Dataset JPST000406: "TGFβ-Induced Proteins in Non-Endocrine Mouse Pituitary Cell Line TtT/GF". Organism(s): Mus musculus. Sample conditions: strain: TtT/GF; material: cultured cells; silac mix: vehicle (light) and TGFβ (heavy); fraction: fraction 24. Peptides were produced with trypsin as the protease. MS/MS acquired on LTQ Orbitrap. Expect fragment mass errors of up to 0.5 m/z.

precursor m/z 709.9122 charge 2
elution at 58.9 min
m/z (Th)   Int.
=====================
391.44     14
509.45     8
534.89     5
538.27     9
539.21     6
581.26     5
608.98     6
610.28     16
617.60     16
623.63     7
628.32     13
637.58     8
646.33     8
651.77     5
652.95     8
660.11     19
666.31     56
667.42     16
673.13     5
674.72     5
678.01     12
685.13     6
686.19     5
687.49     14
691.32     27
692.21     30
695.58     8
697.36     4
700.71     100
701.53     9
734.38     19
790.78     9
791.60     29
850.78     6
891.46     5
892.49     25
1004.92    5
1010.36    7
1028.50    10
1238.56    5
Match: LATQLTGPVM[+15.9949]PIR[+6.0201] (almost certain)
Mods: oxidation on M10 and a heavy SILAC label on R13
Chemical formula: C56[13C]6H109N17O18S
Mass error: +2.8 ppm
Matched intensity: 43%
Backbone bonds with an ion: 6 of 12
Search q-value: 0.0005
Protein: Large ribosomal subunit protein eL13 (Rpl13, P47963)
Taxon: Mus musculus
Residues the ladder does not order: L1-L5, P8-V9, P11-I12
Fragment matches:
700.71  precursor-18^2
791.60  y7
892.49  y8
734.38  y6
610.28  b6-18
391.44  y3
628.32  b6
1028.50  b10
538.27  y4
608.98  y11-18^2
1238.56  b12